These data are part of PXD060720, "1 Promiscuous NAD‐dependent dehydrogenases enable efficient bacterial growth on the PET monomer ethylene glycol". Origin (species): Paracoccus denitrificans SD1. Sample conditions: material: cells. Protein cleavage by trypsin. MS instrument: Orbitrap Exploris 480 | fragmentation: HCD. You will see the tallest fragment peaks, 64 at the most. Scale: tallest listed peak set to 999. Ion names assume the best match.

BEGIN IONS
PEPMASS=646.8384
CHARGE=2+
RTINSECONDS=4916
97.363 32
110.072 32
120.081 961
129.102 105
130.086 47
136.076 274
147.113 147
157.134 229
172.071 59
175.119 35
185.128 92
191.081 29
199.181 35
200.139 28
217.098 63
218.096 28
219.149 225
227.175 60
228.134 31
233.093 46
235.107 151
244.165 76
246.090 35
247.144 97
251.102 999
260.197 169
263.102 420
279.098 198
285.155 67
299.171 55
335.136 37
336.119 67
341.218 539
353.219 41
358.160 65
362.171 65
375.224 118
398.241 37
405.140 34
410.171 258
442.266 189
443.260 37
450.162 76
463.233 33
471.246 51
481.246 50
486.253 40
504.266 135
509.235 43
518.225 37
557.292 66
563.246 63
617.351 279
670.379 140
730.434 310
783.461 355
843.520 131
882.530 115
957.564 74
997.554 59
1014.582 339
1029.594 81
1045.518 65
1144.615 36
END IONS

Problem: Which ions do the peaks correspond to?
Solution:
- y_1 +K, 147.113
- y_2 +L, 260.197
- y_3 +D, 375.224
- y_4 +E, 504.266
- y_5 +L, 617.351
- y_6 +L, 730.434
- y_7 +L, 843.520
- y_8 +N, 957.564
- y_9 +G, 1014.582
- b_2 +DY, 279.098
- b_3 +G, 336.119
- b_4 +N, 450.162
- b_5 +L, 563.246
- y_1-H2O, 129.102
- y_1-NH3, 130.086
- y_4-H2O, 486.253
- y_9-NH3, 997.554
- a_2, 251.102
- int GNL, 285.155
- int YGN, 335.136
- int LED, 358.160
- int GNLL, 398.241
- int LLED, 471.246
- immonium Y, 136.076

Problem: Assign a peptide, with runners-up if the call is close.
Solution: {"DYGNLLLEDLK": "confident, 99%"}
Probably co-isolated: FDFVIIDTPPK, charge 2, m/z 646.35; its peaks: y_2 244.165, b_2 263.102, y_3 341.218, b_3 410.171, y_4 442.266, y_5 557.292, y_6 670.379, y_7 783.461, y_8 882.530, y_9 1029.594